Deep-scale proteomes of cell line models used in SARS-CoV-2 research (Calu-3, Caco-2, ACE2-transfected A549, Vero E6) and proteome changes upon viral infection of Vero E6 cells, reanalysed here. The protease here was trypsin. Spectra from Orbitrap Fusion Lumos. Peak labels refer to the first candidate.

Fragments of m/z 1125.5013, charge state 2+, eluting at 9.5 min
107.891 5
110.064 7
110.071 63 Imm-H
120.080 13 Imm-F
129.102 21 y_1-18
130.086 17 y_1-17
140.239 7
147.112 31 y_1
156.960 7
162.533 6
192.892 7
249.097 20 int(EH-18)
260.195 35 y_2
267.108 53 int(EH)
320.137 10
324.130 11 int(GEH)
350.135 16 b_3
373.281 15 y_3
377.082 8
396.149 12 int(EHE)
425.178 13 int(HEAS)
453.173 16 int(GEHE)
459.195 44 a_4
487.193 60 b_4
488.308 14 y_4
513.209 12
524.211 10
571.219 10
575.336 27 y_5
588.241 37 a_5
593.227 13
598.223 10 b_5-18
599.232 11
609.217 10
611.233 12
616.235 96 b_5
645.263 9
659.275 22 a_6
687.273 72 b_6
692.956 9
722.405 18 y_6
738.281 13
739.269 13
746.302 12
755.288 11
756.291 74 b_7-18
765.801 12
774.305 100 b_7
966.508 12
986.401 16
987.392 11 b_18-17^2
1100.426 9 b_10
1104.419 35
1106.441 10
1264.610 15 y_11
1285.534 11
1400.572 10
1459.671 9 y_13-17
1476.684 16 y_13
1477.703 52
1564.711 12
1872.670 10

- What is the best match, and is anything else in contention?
  YGEHEASPDNGQNEFSDIIK
Match probability: 99%

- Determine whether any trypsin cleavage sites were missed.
  Missed cleavages: none.

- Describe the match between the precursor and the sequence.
  We calculate m/z 1125.5009, so the error is +0.3 ppm.

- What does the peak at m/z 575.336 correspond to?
  mz=575.336; ion=y_5; description=the last 5 residues (SDIIK), charge 1+

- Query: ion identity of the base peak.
  m/z: 774.305 | Ion: b_7 | Description: the first 7 residues (YGEHEAS), charge 1+